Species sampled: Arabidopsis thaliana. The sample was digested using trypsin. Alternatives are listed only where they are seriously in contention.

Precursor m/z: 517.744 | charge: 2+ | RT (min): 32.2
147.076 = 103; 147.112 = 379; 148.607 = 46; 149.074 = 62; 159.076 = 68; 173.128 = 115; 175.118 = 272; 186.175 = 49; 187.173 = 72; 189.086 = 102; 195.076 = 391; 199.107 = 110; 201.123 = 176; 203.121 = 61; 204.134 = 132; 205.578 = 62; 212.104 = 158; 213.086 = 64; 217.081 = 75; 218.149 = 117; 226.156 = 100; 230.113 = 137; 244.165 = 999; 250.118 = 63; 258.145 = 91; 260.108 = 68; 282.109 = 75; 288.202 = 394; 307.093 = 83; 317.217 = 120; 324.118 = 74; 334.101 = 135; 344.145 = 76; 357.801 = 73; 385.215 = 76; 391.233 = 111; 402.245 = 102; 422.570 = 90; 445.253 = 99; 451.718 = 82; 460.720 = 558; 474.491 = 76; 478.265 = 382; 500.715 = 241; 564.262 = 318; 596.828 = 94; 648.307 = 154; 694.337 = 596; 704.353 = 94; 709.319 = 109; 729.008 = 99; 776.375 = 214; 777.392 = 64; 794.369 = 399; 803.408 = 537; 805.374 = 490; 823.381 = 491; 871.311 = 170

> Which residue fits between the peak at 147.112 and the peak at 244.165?
The observed gap, 97.053, agrees with the residue mass of proline (P), 97.053.

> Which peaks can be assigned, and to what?
147.112 y1 | 189.086 internal-ES-CO | 195.076 b2-NH3 | 212.104 b2 | 217.081 internal-ES | 226.156 y2-H2O | 244.165 y2 | 324.118 b3-NH3 | 391.233 y3 | 451.718 y8-H2O++ | 460.720 y8++ | 478.265 y4 | 694.337 y6 | 805.374 y7-H2O | 823.381 y7

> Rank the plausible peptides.
NPESESFPK
How sure: 99%
Runners-up: nothing close